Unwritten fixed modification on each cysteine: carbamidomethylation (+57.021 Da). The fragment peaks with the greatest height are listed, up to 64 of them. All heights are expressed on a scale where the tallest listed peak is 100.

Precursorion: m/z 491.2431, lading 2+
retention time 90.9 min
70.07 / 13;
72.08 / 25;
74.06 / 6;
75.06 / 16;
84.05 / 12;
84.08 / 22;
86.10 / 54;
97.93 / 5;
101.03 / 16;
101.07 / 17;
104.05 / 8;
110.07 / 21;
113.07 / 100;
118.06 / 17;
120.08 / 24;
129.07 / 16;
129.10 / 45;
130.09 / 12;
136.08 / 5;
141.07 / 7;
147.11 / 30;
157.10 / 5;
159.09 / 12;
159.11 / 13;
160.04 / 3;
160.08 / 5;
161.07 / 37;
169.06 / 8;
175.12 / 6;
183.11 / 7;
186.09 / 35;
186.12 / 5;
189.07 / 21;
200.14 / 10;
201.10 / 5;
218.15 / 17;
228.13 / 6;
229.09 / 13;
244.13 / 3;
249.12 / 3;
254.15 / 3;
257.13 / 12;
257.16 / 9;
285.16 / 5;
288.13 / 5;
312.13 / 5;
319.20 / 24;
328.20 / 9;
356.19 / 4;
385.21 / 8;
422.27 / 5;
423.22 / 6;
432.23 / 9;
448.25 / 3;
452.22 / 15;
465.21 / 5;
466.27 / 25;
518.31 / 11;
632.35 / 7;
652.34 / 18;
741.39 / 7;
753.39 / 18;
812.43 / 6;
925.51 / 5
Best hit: [Carbamyl]-GQTWFTAK (very likely, 90%)
Chemical formula: C45H64N12O13
Theoretical neutral mass: 980.4716 Da
Bond coverage: 7 of 7
Order taken from the database: none
Peak assignments:
T immonium 74.06
Q-NH3 immonium 84.05
K-NH3 immonium 84.08
b(1) 101.03
Q immonium 101.07
F immonium 120.08
y(1)-H2O 129.10
y(1)-NH3 130.09
y(1) 147.11
W immonium 159.09
y(2)-H2O 200.14
a(2) 201.10
y(2) 218.15
b(2) 229.09
b(3)-H2O 312.13
y(3) 319.20
y(7)-H2O++ 432.23
y(4)-H2O 448.25
y(4) 466.27
y(5) 652.34
y(6) 753.39

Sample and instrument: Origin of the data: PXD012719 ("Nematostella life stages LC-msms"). Sample organism: Nematostella vectensis. The digest was prepared with trypsin. Instrument and fragmentation method: Q Exactive, HCD.